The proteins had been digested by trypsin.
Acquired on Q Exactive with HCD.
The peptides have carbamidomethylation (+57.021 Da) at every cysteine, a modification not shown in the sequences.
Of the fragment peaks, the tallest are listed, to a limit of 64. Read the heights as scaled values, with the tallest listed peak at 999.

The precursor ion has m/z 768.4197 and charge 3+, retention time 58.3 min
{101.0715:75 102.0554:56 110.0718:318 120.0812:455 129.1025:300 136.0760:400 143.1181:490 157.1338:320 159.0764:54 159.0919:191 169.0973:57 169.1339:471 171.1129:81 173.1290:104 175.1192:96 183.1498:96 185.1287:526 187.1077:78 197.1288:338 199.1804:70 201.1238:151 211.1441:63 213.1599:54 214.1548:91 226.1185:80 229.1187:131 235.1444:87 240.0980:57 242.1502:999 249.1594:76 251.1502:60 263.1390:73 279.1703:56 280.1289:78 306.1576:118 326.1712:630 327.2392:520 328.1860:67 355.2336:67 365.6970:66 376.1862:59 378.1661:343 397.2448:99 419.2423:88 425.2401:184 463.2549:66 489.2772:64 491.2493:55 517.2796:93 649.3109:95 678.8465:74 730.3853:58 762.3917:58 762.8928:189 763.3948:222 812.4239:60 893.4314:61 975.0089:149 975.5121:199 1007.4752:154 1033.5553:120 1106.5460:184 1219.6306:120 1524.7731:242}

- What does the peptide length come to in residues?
  The peptide is 22 residues long.

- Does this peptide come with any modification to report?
  No reportable modification.

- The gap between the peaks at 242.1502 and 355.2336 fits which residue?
  The spacing comes out at 113.0834. That corresponds to leucine or isoleucine (L/I), residue mass 113.0841.

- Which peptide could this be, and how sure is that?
  LAGIPVEVPAHLVNMLCGSGLR
Match confidence: 0.99

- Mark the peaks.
  b3 242.1502, internal PVE 326.1712, b2 185.1287, a4 327.2392, a2 157.1338, immonium H 110.0718, y14 1524.7731, y14++ isotope 763.3948, y18++ isotope 975.5121, y14++ 762.8928, y10 1106.5460, internal PVEV 425.2401, y9 1007.4752, y18++ 975.0089, y11 1219.6306, internal PAH 306.1576, y1 175.1192, y6 649.3109, a3 214.1548, internal PAHL 419.2423, y12++ 678.8465, b4 355.2336, internal VEV 328.1860, y5 489.2772, y8 893.4314, y15++ 812.4239, y7 762.3917, immonium E 102.0554